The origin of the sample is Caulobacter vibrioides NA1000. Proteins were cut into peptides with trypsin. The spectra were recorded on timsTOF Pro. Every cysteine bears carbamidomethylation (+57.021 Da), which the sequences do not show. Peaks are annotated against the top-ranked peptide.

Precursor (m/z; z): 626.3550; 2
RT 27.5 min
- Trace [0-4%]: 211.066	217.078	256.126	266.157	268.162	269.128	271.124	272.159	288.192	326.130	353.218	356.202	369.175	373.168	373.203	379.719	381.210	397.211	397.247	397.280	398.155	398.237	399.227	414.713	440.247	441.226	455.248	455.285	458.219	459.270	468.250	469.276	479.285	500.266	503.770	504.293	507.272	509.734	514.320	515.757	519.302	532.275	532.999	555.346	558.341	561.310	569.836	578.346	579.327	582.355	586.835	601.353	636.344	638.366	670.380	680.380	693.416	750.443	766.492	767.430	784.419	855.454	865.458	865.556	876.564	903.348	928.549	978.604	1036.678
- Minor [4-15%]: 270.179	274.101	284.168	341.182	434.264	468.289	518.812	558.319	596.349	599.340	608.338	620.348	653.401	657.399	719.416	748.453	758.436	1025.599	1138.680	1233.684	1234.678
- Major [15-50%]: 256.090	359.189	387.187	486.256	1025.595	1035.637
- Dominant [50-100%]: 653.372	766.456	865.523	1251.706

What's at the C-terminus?
Lysine (K)

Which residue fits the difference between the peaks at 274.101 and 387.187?
A residue mass of 113.084, that of leucine or isoleucine (L/I), matches the observed gap of 113.086.

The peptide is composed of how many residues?
Length: 12 residues.

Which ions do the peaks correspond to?
y2 +HK at 284.168 | y4 +AI at 468.289 | y5 +Q at 596.349 | y6 +G at 653.372 | y7 +L at 766.456 | y8 +V at 865.523 | y9 +I at 978.604 | y10 +G at 1035.637 | b2 +DT at 217.078 | b3 +G at 274.101 | b4 +I at 387.187 | b5 +V at 486.256 | b6 +L at 599.340 | b8 +GQ at 784.419 | b9 +A at 855.454 | y5-NH3 at 579.327 | y6-NH3 at 636.344 | b3-H2O at 256.090 | b4-H2O at 369.175 | b5-H2O at 468.250 | a4 at 359.189 | parent at 1251.706 | int GIV at 270.179 | int TGI at 272.159 | int VLGQ at 398.237

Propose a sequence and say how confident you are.
DTGIVLGQAIHK
Confidence in the match: almost certain, 99%

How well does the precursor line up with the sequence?
Error in ppm: -2.3 (calculated m/z 626.3564).

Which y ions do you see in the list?
y2, y4, y5, y6, y7, y8, y9 and y10.